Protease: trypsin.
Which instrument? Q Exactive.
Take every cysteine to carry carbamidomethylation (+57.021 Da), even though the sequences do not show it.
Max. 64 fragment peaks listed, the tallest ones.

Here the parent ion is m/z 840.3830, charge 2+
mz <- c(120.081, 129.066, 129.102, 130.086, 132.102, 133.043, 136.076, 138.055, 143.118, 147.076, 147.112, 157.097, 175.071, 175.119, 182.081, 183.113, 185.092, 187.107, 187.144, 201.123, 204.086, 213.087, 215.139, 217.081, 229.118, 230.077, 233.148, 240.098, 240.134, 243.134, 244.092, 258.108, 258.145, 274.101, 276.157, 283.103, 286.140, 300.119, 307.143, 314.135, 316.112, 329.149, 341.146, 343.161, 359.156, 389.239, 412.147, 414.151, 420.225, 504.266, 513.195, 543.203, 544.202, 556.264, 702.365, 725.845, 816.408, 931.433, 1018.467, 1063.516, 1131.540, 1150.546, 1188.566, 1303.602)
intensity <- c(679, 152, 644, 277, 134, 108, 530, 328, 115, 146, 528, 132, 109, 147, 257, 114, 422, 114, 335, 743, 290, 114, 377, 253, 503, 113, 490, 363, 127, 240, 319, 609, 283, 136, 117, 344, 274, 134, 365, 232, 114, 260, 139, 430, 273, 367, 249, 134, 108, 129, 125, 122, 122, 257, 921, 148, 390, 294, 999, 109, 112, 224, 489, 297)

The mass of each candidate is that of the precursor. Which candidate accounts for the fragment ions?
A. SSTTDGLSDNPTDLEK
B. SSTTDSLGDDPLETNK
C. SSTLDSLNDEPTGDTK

SSTTDGLSDNPTDLEK, option A.

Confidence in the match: confident
Peak annotations: 129.102 -> y1-H2O | 130.086 -> y1-NH3 | 147.076 -> a2 | 147.112 -> y1 | 175.071 -> b2 | 258.108 -> b3-H2O | 258.145 -> y2-H2O | 274.101 -> TDG internal | 276.157 -> y2 | 286.140 -> DGL internal | 314.135 -> PTD internal | 359.156 -> b4-H2O | 389.239 -> y3 | 504.266 -> y4 | 556.264 -> PTDLE internal | 702.365 -> y6 | 816.408 -> y7 | 931.433 -> y8 | 1018.467 -> y9 | 1131.540 -> y10 | 1188.566 -> y11 | 1303.602 -> y12